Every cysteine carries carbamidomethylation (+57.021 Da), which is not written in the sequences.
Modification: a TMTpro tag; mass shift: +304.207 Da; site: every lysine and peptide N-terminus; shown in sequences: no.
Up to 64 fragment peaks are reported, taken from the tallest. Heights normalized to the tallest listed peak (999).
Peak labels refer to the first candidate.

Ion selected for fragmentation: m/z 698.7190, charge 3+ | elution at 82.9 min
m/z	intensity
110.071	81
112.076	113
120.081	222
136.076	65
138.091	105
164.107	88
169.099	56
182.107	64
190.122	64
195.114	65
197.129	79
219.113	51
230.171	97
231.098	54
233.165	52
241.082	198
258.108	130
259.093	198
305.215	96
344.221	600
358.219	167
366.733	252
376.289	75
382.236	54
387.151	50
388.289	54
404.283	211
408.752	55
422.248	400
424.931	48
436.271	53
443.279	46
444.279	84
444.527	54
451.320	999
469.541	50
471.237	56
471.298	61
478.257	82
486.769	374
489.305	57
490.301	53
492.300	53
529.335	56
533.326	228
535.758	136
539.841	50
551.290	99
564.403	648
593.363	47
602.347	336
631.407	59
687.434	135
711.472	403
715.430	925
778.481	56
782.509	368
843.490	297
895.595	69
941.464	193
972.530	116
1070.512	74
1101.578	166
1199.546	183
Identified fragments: 451.320 = y1 | 715.430 = b4-H3PO4 | 564.403 = y2 | 711.472 = y3 | 782.509 = y4 | 602.347 = b3-H3PO4 | 843.490 = b5-H3PO4 | 533.326 = b2 | 120.081 = immonium F | 404.283 = b1 | 241.082 = int EE-H2O | 259.093 = int EE | 941.464 = b5 | 1199.546 = b7 | 1101.578 = b7-H3PO4 | 258.108 = int QE | 972.530 = b6-H3PO4 | 305.215 = cleaved tag | 376.289 = a1 | 1070.512 = b6 | 895.595 = y5 | 231.098 = int EE-CO | 219.113 = int AF | 387.151 = int QEE
Candidate: VES(ph)LQEEIAFLK
Estimated confidence: confident
PTMs: phosphorylation on S3 | Elemental formula: C80[13C]14H155N16[15N]4O30P | Monoisotopic mass: 2093.1307 Da | Error: +2.1 ppm | Share of listed intensity explained: 60% | Bond coverage: 9 of 11 | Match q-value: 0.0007 | Source protein: Vimentin (VIM, P08670) | Residues: 224-235 | Taxon: Homo sapiens | Observed mass: 2093.135 Da | Residues the ladder does not order: S3-Q5

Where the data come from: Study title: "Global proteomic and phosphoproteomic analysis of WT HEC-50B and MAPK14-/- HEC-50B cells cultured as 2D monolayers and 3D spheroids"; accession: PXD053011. Organism of origin: Homo sapiens. The study asks how 3D spheroid culture, which mimics malignant peritoneal effusion, changes the proteome and phosphoproteome of high grade endometrial carcinoma cells, and whether the kinase MAPK14 (p38a) is needed for these changes. Wild type and MAPK14 knockout HEC-50B cells were grown as 2D monolayers or 3D spheroids for 12 days in biological triplicate, then TMTpro 16plex labelled and pooled. These runs are the phosphopeptide-enriched fractions of the pooled plex. The protease used was trypsin. Instrument: Orbitrap Exploris 480 (fragmentation by HCD).